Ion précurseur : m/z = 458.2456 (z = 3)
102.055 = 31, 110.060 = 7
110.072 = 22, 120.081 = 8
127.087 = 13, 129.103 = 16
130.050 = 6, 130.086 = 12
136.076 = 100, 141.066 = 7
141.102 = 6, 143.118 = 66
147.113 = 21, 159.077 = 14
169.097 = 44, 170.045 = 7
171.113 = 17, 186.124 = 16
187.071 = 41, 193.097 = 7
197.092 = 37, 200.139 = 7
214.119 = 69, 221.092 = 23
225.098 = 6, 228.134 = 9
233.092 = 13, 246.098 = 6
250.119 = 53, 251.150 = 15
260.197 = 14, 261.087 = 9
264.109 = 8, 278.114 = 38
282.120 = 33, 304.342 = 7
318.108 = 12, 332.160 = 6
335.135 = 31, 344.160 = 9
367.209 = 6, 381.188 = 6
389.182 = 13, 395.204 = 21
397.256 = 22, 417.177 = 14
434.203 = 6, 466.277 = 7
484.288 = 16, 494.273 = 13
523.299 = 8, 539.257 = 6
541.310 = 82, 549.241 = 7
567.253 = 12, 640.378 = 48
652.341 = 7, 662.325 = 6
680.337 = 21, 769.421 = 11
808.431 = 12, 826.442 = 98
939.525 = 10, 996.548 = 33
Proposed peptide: VNYGIGEVGSHLK
Est. probability: 0.99
Modified residues: none | Mass error: +0.2 ppm | Matched intensity: 81% | Bonds covered: 11 of 12
Matched peaks: 136.076 is Imm-Y; 826.442 is y8; 541.310 is y5; 214.119 is b2; 143.118 is int GI-CO; 250.119 is int NY-CO; 640.378 is y6; 187.071 is int GE; 278.114 is int NY; 197.092 is b2-NH3; 282.120 is int GSH; 996.548 is y10; 335.135 is int NYG; 102.055 is Imm-E; 221.092 is int YG; 110.072 is Imm-H; 397.256 is y3; 147.113 is y1; 395.204 is int GSHL; 171.113 is int GI; 186.124 is a2; 129.103 is y1-H2O; 484.288 is y4; 251.150 is int HL; 260.197 is y2; 159.077 is int GE-CO; 417.177 is b4-NH3; 130.086 is y1-NH3; 808.431 is y8-H2O; 769.421 is y7; 939.525 is y9; 228.134 is int GIG; 523.299 is y5-H2O; 264.109 is int GSH-H2O; 193.097 is int YG-CO; 466.277 is y4-H2O; 434.203 is b4; 225.098 is int SH; 381.188 is int VGSH

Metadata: The sample was digested using trypsin. Acquired on Q Exactive.